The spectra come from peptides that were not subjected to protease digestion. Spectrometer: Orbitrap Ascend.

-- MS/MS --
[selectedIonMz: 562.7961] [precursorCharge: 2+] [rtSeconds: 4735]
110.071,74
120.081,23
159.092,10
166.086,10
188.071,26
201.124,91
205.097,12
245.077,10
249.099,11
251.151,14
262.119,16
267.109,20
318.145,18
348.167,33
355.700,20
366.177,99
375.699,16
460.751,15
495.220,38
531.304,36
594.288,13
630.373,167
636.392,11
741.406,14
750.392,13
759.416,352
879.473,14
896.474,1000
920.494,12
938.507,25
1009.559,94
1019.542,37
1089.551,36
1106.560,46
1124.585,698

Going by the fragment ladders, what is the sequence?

Precursor m/z 562.7961, charge 2+, neutral mass 1123.578 Da.

In the y series, reading runs from the C-terminus and begins at water plus a proton (19.018):
y1 205.097: +186.079 = W
y2 262.119: +57.022 = G
y4 531.304: +269.185 = a gap that may be L/I + R (this step gives no order)
y5 630.373: +99.069 = V
y6 759.416: +129.043 = E
y7 896.474: +137.058 = H
y8 1009.559: +113.085 = L/I
The last y ion falls 115.03 short of MH+, which corresponds to D

We read the b series from the N-terminus, starting from a proton (1.007):
b(n) 366.177: +365.170 = a stretch that the mass alone does not identify
b(n) 495.220: +129.043 = E
b(n) 594.288: +99.068 = V
b(n) 750.392: +156.104 = R
b(n) 920.494: +170.102 = a gap that may be A + V, or G + L/I (this step gives no order)
What is left from the last b ion to MH+ less water: 186.08 = W

The complement of y 262.119 lies 113.08 from b 750.392: L/I

DIHEVRIGW matches; calculated mass 1123.577 Da. The mass differences alone cannot distinguish L from I.

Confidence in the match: high
Fragment ions:
- 205.097: y1
- 262.119: y2
- 531.304: y4
- 630.373: y5
- 759.416: y6
- 896.474: y7
- 1009.559: y8
- 366.177: b3
- 495.220: b4
- 594.288: b5
- 750.392: b6
- 375.699: b6^2+
- 920.494: b8
- 460.751: b8^2+
- 741.406: y6-18
- 348.167: b3-18
- 201.124: a2
- 1124.585: parent
- 249.099: int(HE-18)
- 251.151: int(IH)
- 267.109: int(HE)
- 110.071: imm(H)
- 159.092: imm(W)